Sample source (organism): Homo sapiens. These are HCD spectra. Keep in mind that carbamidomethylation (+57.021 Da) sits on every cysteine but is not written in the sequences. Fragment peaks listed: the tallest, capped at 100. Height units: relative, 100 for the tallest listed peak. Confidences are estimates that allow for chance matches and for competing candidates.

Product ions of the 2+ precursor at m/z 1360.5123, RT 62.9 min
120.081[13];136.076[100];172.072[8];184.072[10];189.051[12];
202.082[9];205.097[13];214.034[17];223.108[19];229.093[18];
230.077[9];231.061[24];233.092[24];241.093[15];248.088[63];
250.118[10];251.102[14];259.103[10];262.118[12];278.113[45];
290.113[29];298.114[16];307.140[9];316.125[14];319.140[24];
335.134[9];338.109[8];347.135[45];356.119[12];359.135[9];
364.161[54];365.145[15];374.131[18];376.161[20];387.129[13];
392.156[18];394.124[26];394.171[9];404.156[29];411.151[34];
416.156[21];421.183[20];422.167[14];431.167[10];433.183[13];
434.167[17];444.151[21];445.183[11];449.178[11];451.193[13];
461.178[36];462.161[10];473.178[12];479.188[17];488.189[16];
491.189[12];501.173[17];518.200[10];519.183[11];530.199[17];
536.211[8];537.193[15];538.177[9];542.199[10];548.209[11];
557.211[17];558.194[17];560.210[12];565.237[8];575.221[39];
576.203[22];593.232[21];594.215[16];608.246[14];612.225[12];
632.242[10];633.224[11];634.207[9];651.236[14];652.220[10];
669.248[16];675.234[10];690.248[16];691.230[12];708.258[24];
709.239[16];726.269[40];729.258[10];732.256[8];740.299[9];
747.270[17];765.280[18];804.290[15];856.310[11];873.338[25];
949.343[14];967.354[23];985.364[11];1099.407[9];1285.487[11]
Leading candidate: GGGGYGGSGDGYNGFGNDGSNFGGGGSYND - good, 90%
Calculated monoisotopic mass: 2719.0080 Da
Error: +0.8 ppm
Bond coverage: 14 of 29
Measured neutral mass: 2719.010 Da
Residues the ladder does not order: G7-S8, G9-D10, G11-Y12, G14-N21, G25-S27, N29-D30
Ion assignments:
ion	m/z
y2	248.088
y3	411.151
y6	612.225
y7	669.248
y8	726.269
y9	873.338
b3	172.072
b4	229.093
b5	392.156
b6	449.178
b8	593.232
b10	765.280
b12	985.364
b13	1099.407
y2-18	230.077
y2-17	231.061
y3-17	394.124
y5-18	537.193
y5-17	538.177
y6-18	594.215
y7-18	651.236
y7-17	652.220
y8-18	708.258
y8-17	709.239
y9-17	856.310
b6-18	431.167
b7-18	488.189
b8-18	575.221
b9-18	632.242
b10-18	747.270
b11-18	804.290
b12-18	967.354
b15-18	1285.487
a5	364.161
a6	421.183
a8	565.237
int SN-18	184.072
int SN	202.082
int GF	205.097
int SY-28	223.108
int SY-18	233.092
int GSN-18	241.093
int YN-28	250.118
int SY	251.102
int GSN	259.103
int NF	262.118
int YN	278.113
int NGF	319.140
int GYN	335.134
int SYN-18	347.135
int SYN	365.145
int NDGS	374.131
int NGFG	376.161
int GSYN	422.167
int FGND	434.167
imm. F	120.081
imm. Y	136.076